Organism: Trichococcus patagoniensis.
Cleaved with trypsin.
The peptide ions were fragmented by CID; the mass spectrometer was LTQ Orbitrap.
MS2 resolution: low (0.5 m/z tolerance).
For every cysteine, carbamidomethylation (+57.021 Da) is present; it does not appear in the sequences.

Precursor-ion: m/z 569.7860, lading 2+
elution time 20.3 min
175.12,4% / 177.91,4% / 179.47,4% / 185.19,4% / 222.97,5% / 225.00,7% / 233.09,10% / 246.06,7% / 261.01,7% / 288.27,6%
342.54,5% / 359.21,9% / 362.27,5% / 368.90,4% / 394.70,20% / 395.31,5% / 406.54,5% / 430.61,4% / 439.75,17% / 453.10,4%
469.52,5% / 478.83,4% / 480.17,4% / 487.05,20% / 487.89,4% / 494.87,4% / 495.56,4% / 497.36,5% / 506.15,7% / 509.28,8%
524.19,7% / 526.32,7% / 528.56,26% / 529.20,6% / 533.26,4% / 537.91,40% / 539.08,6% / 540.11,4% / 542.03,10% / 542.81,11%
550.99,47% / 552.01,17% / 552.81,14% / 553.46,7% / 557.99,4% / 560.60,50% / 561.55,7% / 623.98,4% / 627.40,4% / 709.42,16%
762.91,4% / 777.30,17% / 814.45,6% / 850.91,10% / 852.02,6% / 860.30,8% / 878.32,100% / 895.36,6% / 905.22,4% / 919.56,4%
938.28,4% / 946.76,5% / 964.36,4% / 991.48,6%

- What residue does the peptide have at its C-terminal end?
  Arginine [R].

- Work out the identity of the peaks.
  175.12: y1
777.30: y6
878.32: y7
439.75: y7^2
991.48: y8
261.01: b2
964.36: b8
860.30: y7-18
233.09: a2
560.60: parent-18^2

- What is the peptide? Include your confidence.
  M[Oxidation]ITM[Oxidation]DNIIR
Conf.: confident, 99%
Other possibilities: none

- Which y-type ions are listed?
  y1, y6, y7 and y8.